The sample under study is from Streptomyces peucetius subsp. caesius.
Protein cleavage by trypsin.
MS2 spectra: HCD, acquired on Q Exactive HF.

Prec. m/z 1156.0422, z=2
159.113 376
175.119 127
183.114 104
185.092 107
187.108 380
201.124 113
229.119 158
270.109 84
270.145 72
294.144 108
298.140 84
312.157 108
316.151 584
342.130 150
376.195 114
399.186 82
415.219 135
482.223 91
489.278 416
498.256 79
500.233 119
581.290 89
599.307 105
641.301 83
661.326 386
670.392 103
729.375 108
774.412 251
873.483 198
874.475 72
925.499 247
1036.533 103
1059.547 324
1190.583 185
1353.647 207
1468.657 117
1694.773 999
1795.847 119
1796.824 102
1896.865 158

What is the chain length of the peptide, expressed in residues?
Peptide length = 21 residues.

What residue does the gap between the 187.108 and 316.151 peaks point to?
The gap is 129.043, which matches glutamate (E), residue mass 129.043.

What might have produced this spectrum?
1. SVEVTTPEDYMGEVIGDINSR, probability 99%

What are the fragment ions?
* 159.11 = a2
* 175.12 = y1
* 183.11 = VT-H2O internal
* 187.11 = b2
* 201.12 = VT internal
* 229.12 = VE internal
* 298.14 = b3-H2O
* 316.15 = b3
* 342.13 = PED internal
* 376.20 = y3
* 415.22 = b4
* 489.28 = y4
* 498.26 = b5-H2O
* 599.31 = b6-H2O
* 661.33 = y6
* 774.41 = y7
* 873.48 = y8
* 1059.55 = y10
* 1190.58 = y11
* 1353.65 = y12
* 1694.77 = y15
* 1896.87 = y17